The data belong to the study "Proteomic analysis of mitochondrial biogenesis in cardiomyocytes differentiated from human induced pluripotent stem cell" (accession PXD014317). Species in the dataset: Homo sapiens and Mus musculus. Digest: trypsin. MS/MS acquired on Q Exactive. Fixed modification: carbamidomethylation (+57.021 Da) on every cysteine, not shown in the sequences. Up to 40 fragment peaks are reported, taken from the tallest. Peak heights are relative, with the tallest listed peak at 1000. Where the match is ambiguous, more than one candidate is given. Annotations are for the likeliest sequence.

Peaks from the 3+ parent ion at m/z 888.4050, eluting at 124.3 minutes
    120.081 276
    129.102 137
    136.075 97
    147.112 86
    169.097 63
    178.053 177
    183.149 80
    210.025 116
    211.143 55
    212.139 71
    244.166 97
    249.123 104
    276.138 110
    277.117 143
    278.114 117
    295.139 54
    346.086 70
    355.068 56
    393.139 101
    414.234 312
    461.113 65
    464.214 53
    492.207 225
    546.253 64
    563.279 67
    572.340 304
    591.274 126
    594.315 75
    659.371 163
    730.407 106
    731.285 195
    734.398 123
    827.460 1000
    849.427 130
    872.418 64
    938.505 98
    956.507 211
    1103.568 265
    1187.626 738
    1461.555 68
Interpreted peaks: immonium F 120.081 | y1-H2O 129.102 | y1 147.112 | int. PA 169.097 | int. PI-CO 183.149 | int. PI 211.143 | b2-CH4SO 212.139 | int. FE-CO 249.123 | b2 276.138 | int. FE 277.117 | int. DDD 346.086 | y8^2 414.234 | int. DDDD 461.113 | y5 572.340 | y6 659.371 | y7 730.407 | b13^2 731.285 | y8 827.460 | b8 872.418 | y9-H2O 938.505 | y9 956.507 | y10 1103.568 | b13 1461.555
Suggested sequence: M[+15.9949]KPIEEGAEDDDDVFEPASPNTLK (0.90)
Modified residues: oxidation on M1
Elemental formula: C113H175N27O45S
Bonds covered: 10 of 23
Protein match: Popeye domain-containing protein 1 (POPDC1, Q8NE79)
Stretches of unproven order: M1-K2, P3-A8, E9-D13, P20-L23